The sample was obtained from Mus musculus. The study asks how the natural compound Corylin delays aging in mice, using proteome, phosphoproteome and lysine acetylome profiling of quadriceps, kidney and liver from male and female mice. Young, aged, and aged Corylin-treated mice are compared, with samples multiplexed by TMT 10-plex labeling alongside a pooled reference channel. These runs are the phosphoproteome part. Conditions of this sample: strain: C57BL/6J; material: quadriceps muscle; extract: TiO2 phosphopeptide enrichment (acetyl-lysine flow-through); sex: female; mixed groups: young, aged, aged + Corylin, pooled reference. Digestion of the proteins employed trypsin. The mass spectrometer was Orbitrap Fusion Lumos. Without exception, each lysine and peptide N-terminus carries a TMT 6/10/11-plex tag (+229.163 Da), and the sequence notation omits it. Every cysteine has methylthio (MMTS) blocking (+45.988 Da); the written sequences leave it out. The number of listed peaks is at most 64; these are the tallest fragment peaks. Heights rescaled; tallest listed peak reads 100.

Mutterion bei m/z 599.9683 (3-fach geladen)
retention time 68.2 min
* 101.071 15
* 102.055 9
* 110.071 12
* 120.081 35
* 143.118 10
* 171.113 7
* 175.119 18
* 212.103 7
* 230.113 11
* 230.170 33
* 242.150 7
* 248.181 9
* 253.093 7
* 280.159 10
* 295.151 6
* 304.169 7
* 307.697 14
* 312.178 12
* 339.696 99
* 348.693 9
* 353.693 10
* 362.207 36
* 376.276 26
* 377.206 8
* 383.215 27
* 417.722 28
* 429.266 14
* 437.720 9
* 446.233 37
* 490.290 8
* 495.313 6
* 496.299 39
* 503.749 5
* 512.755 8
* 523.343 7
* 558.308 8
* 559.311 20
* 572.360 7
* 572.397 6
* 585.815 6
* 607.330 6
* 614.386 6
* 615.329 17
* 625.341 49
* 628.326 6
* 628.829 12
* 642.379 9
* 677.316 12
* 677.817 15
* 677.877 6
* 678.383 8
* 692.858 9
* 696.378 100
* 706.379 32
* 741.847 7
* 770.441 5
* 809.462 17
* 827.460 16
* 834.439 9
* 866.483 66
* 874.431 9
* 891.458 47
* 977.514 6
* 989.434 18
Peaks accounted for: 101.071 imm(Q) | 102.055 imm(E) | 110.071 imm(H) | 120.081 imm(F) | 143.118 internal GL-CO | 171.113 internal GL | 175.119 y1 | 230.170 cleaved tag | 242.150 internal GLA | 295.151 y2-NH3 | 304.169 y5-H2O^2+ | 312.178 y2 | 348.693 y6^2+ | 377.206 b1 | 383.215 y3 | 490.290 b2 | 496.299 y4 | 559.311 b3-H3PO4 | 607.330 y5-H2O | 625.341 y5 | 696.378 y6 | 706.379 b4-H3PO4 | 809.462 y7 | 834.439 b5-H3PO4 | 866.483 y8 | 891.458 b6-H3PO4 | 977.514 y9-NH3 | 989.434 b6
Possible sequences: {"M[Oxidation]LS[Phospho]FQGLAELAHR": "confident, 99%"}
Mods: oxidation on M1 and phosphorylation on S3; Calculated mass: 1796.8847 Da; Explained intensity: 55%; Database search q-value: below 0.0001; Protein match: UDP-N-acetylglucosamine--peptide N-acetylglucosaminyltransferase 110 kDa subunit (Ogt, Q8CGY8); Position in protein: 18-30; Organism: Mus musculus; Observed mass: 1796.883 Da; Residues the ladder does not order: S3-Q5